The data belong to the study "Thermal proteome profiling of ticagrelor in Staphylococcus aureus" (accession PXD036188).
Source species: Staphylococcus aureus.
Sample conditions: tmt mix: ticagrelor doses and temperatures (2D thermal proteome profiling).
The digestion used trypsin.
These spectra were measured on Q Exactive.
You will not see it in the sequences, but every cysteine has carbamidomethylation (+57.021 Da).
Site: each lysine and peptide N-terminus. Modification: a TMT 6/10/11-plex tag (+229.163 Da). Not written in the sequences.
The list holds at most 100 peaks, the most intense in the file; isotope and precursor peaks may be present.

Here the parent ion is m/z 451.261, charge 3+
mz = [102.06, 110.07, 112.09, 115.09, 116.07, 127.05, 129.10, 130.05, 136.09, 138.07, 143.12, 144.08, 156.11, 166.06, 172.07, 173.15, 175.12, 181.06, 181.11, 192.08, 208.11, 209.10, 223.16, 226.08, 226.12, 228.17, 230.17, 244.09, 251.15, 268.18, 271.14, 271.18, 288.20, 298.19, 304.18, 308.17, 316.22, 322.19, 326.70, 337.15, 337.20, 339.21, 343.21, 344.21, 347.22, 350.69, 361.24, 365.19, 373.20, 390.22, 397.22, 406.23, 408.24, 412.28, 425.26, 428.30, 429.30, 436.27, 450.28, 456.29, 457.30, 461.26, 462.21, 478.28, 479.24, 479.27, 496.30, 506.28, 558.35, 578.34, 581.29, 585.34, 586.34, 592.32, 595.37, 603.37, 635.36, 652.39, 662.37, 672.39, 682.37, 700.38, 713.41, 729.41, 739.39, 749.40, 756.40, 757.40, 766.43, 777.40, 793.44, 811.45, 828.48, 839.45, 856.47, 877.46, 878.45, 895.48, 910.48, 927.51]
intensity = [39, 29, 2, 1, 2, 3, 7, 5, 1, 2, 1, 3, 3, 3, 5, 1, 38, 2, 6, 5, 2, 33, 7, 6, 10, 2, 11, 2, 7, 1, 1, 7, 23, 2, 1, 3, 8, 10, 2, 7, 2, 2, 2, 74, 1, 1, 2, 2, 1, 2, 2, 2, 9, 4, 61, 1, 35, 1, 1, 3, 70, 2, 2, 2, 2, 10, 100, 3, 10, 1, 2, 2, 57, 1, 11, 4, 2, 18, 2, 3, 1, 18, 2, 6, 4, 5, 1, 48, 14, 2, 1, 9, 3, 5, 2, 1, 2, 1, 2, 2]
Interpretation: NIENGVAHIR, probability 99%
Modified residues: only the fixed ones; Molecular formula: C55[13C]4H99N18[15N]O17; Protein: Small ribosomal subunit protein uS11 (rpsK, P66356); Protein positions: 15-24; Species: Staphylococcus aureus; Neutral mass: 1350.761 Da
Explained peaks:
102.06,imm. E
110.07,imm. H
112.09,imm. R-NH3
144.08,internal NG-CO
172.07,internal NG
175.12,y1
181.11,internal AH-CO
209.10,internal AH
223.16,internal HI-CO
226.08,internal EN-H2O
230.17,cleaved tag
244.09,internal EN
251.15,internal HI
271.14,internal NGV
271.18,y2-NH3
288.20,y2
298.19,y5++
308.17,internal VAH
316.22,a1
322.19,internal AHI
326.70,y6++
344.21,b1
365.19,internal GVAH
408.24,y3-NH3
425.26,y3
429.30,a2
457.30,b2
479.27,y4-NH3
496.30,y4
558.35,a3
578.34,y5-NH3
586.34,b3
595.37,y5
635.36,y6-NH3
652.39,y6
672.39,a4
682.37,b4-H2O
700.38,b4
729.41,a5
739.39,b5-H2O
749.40,y7-NH3
757.40,b5
766.43,y7
828.48,a6
839.45,b6-NH3
856.47,b6
877.46,y8-H2O
878.45,y8-NH3
895.48,y8
910.48,b7-NH3
927.51,b7